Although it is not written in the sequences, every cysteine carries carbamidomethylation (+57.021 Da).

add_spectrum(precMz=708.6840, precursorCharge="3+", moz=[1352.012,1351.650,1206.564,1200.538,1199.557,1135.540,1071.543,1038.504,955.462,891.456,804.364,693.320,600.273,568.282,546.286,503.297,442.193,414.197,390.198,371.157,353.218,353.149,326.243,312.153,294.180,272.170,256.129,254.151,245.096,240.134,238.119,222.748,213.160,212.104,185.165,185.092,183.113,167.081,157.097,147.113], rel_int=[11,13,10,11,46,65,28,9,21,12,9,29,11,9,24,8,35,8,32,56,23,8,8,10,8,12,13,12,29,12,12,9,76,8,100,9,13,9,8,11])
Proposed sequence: VIISAPSADAPM(ox)YVM(ox)GVNEK
How sure: 90%
Intensity explained: 72%
Bonds covered: 8 of 19
Precursor neutral mass: 2123.030 Da
Peak annotations: 147.113 y1; 157.097 int. GV; 167.081 int. PS-H2O; 185.092 int. PS; 185.165 a2; 213.160 b2; 238.119 int. SAP-H2O; 245.096 int. PM(ox); 256.129 int. SAP; 326.243 b3; 371.157 int. PSAD; 390.198 y3; 442.193 int. PSADA; 546.286 y5; 600.273 y10++; 693.320 y6; 891.456 y8-CH4SO; 955.462 y8; 1135.540 y10-CH4SO; 1199.557 y10

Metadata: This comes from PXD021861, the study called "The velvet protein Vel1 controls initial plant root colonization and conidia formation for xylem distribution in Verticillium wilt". Organism: Verticillium dahliae JR2. Sample details: strain: JR2; material: mycelium; medium: potato dextrose medium; time: 72 h growth; extract: GFP-Trap affinity pull-down. enzyme=trypsin. Data were collected on Q Exactive HF. The software merged each recognised isotope cluster into one peak at charge 1.